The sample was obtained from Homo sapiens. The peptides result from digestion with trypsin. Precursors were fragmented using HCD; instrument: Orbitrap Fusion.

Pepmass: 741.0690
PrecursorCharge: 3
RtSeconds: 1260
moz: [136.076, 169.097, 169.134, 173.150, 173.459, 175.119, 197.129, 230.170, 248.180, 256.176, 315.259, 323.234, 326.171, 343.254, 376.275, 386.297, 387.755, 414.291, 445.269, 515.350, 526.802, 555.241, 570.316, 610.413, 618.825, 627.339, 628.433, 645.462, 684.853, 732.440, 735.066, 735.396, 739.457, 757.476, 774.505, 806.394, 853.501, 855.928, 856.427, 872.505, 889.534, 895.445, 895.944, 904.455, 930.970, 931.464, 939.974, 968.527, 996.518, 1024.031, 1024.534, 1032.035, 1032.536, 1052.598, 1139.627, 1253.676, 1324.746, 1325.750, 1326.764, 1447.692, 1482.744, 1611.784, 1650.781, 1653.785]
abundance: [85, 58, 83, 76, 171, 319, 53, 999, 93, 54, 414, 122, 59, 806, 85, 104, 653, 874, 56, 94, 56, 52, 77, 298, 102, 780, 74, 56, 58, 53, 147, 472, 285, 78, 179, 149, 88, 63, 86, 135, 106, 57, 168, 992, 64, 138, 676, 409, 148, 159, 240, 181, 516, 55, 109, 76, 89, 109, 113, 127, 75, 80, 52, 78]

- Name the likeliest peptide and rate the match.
  [+229.1629]-IAPVENDNSYDELK[+229.1629]R [99%]

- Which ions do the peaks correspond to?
  y1 (175.119), y3 (645.462), y3^2+ (323.234), y4 (774.505), y4^2+ (387.755), y5 (889.534), y5^2+ (445.269), y6 (1052.598), y6^2+ (526.802), y7 (1139.627), y7^2+ (570.316), y8 (1253.676), y8^2+ (627.339), y9^2+ (684.853), y10 (1482.744), y11 (1611.784), y11^2+ (806.394), y12^2+ (855.928), y13^2+ (904.455), y14^2+ (939.974), b1 (343.254), b2 (414.291), b4 (610.413), b5 (739.457), b6 (853.501), b7 (968.527), b11 (1447.692), y2-17 (515.350), y3-17 (628.433), y4-17 (757.476), y5-17 (872.505), y8-17^2+ (618.825), y13-18^2+ (895.445), y13-17^2+ (895.944), y14-18^2+ (930.970), y14-17^2+ (931.464), a1 (315.259), a2 (386.297), parent-18^3+ (735.066), parent-17^3+ (735.396), int. AP (169.097), int. PV-28 (169.134), int. PV (197.129), int. PVE (326.171), int. PVEND (555.241), imm(Y) (136.076), whole tag (230.170), y12^2+ iso1 (856.427)

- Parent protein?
  Proteasome activator complex subunit 4 (PSME4, Q14997), residues 1606 to 1620.